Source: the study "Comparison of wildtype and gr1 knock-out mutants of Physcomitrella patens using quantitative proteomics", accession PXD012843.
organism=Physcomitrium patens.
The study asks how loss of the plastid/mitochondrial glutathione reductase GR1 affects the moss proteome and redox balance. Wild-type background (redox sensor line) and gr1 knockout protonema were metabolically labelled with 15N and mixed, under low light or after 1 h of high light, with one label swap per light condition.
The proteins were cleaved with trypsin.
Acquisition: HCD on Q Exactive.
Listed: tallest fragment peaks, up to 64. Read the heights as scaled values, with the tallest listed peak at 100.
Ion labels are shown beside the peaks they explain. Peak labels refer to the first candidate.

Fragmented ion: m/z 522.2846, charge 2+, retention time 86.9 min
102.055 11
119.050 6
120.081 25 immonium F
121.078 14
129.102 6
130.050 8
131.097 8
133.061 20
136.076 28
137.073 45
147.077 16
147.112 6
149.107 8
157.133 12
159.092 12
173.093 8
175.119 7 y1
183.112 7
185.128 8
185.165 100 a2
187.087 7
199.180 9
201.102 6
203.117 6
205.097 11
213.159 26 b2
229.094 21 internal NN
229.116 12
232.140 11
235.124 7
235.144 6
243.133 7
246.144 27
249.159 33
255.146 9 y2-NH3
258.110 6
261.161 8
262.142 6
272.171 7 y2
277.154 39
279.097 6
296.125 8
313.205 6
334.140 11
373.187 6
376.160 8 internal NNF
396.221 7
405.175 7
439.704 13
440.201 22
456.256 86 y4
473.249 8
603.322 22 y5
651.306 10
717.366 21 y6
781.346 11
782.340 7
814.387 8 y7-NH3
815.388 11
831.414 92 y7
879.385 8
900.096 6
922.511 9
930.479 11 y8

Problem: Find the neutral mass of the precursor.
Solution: Evaluating 2 × (m/z − 1.00728) gives 1042.555 Da.

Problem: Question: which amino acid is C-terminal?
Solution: It is arginine (R).

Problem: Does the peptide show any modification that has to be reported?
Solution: No, nothing to report.

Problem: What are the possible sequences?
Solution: LVNNFPSPR (confident, 99%)

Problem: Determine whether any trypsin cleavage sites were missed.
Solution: It has none.

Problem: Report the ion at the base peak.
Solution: m/z 185.165 represents a2, namely the first 2 residues (LV), charge 1+, minus CO.

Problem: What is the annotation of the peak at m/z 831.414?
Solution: The annotation at m/z 831.414 is y7, which stands for the last 7 residues (NNFPSPR), charge 1+.